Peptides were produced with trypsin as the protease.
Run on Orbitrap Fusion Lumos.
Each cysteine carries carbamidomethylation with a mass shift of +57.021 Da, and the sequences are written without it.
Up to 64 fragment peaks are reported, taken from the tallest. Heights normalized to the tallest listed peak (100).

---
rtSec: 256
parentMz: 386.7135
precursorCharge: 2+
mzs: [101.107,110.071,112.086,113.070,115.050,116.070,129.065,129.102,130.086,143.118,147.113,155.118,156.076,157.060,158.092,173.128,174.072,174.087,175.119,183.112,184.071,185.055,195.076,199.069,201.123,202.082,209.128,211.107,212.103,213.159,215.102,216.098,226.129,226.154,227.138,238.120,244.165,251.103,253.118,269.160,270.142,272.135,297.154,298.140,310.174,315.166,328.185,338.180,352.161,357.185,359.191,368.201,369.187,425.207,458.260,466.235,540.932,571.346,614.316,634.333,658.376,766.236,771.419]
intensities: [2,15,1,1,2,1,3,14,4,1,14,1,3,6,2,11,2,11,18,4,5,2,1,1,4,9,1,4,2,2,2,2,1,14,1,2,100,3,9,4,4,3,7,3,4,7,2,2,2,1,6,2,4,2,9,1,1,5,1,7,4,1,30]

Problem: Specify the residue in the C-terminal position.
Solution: K, that is, lysine.

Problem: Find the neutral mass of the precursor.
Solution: 771.412 Da, obtained as 2 × (m/z − 1.00728).

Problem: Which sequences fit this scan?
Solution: NSIVDPK
Confidence: high, 99%
Close rivals: none

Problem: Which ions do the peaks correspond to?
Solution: 101.107: Imm-K, 129.102: y1-H2O, 130.086: y1-NH3, 147.113: y1, 173.128: internal SI-CO, 174.087: a2, 183.112: internal SI-H2O, 184.071: b2-H2O, 185.055: b2-NH3, 201.123: internal SI, 202.082: b2, 213.159: internal IV, 215.102: internal VD, 226.154: y2-H2O, 227.138: y2-NH3, 244.165: y2, 297.154: b3-H2O, 298.140: b3-NH3, 315.166: b3, 328.185: internal IVD, 359.191: y3, 458.260: y4, 571.346: y5, 658.376: y6

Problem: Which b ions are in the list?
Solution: b2 and b3.

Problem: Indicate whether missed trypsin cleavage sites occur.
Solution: None present.